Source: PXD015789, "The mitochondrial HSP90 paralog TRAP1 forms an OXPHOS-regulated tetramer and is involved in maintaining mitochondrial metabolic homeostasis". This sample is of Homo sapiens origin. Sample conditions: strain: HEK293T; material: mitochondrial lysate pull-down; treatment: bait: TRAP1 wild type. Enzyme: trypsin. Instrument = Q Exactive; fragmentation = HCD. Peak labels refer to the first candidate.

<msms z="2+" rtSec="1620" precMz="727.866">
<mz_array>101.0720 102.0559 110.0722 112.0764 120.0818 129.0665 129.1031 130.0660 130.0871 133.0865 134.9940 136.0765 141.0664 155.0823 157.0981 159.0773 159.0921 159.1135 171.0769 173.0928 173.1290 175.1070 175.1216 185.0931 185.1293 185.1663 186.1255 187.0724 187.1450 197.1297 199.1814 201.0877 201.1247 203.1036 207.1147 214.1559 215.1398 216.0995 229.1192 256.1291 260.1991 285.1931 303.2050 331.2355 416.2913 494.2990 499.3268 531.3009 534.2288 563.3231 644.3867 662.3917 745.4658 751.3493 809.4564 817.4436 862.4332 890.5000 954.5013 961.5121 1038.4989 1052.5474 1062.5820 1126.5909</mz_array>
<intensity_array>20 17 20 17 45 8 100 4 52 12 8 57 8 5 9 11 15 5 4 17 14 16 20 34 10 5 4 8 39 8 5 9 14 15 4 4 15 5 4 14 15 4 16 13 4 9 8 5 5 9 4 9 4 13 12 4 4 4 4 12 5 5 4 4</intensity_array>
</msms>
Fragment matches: 303.2050 [y2 +K[Formyl]K], 416.2913 [y3 +L], 563.3231 [y4 +M[Oxidation]], 662.3917 [y5 +V], 809.4564 [y6 +F], 1052.5474 [y8 +NE], 203.1036 [b2 +TT], 129.1031 [y1-H2O], 130.0871 [y1-NH3], 285.1931 [y2-H2O], 499.3268 [y4-CH4SO], 745.4658 [y6-CH4SO], 185.0931 [b2-H2O], 256.1291 [b3-H2O], 175.1070 [a2], 102.0559 [E immonium], 120.0818 [F immonium]
Sequences that fit: {"TTAENEFVM[Oxidation]LK[Formyl]K": 0.80, "TTAENEFVM[Oxidation]LKK[Formyl]": 0.10}
The fragments leave the site open.
Source protein: Keratin, type II cytoskeletal 5 (KRT5, P13647)